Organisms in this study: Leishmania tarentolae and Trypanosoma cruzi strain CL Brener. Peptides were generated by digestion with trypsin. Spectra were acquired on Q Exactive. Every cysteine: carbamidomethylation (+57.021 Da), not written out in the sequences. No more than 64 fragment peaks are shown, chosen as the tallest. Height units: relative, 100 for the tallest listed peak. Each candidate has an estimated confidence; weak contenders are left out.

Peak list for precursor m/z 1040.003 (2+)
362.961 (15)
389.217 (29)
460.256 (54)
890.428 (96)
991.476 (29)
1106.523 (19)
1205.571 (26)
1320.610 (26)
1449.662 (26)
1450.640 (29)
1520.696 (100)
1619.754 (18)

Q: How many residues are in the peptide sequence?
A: 19 amino acid residues.

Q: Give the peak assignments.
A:
- b3, 389.217
- b4, 460.256
- y8, 890.428
- y9, 991.476
- y10, 1106.523
- y11, 1205.571
- y12, 1320.610
- y13, 1449.662
- y14, 1520.696
- y15, 1619.754

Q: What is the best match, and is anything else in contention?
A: FLQAVAEDVDTPAYSPAER
Estimated confidence: high, 99%
Competing matches: none

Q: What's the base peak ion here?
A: At m/z 1520.696 the ion is y14, which denotes the last 14 residues (AEDVDTPAYSPAER), charge 1+.